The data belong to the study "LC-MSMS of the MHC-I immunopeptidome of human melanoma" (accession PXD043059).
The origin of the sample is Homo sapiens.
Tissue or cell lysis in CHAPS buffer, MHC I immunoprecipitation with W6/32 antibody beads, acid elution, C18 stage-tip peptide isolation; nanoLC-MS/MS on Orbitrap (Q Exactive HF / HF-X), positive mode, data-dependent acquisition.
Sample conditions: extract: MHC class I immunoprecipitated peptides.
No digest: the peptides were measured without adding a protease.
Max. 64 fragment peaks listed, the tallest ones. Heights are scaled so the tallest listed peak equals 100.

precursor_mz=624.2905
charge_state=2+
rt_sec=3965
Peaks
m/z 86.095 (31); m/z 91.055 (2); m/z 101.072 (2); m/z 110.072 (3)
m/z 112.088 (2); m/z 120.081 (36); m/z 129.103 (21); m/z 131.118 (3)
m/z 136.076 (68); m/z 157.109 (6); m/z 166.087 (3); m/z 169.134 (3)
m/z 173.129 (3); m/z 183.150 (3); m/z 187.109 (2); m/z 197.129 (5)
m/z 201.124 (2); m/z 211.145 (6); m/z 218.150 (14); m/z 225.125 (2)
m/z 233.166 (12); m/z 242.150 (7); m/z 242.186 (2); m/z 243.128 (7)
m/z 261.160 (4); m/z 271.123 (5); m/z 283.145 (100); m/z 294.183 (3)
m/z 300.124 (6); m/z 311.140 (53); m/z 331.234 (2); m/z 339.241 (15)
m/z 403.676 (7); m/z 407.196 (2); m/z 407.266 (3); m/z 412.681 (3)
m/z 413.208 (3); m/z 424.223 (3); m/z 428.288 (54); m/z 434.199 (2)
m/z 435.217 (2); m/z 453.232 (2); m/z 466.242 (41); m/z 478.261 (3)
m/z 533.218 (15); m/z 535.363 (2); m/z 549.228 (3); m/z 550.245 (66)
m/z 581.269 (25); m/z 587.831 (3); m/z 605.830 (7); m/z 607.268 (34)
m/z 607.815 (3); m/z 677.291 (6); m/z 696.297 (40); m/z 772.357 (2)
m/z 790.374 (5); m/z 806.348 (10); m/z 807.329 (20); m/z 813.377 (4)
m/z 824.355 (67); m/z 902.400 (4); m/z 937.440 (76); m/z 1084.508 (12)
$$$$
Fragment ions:
166.087 → y(1) +F
466.242 → y(4) +GSR
581.269 → y(5) +D
696.297 → y(6) +D
824.355 → y(7) +Q
412.681 → y(7)^2
937.440 → y(8) +I
1084.508 → y(9) +F
311.140 → b(2) +YF
424.223 → b(3) +I
806.348 → y(7)-H2O
807.329 → y(7)-NH3
403.676 → y(7)-H2O^2
283.145 → a(2)
233.166 → int(FI-CO)
242.150 → int(IQ)
261.160 → int(FI)
86.095 → Imm-L/I
101.072 → Imm-Q
112.088 → Imm-R-NH3
120.081 → Imm-F
136.076 → Imm-Y
Call: YFIQDDGSRF (confidence 0.99)
Precursor mass error: +3.7 ppm
Share of listed intensity explained: 65%
Cleavages seen: 7 of 9
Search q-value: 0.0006
Protein match: DNA polymerase epsilon catalytic subunit A (POLE, Q07864)
Position in protein: 85-94
Precursor neutral mass: 1246.566 Da
Order taken from the database: G7-R9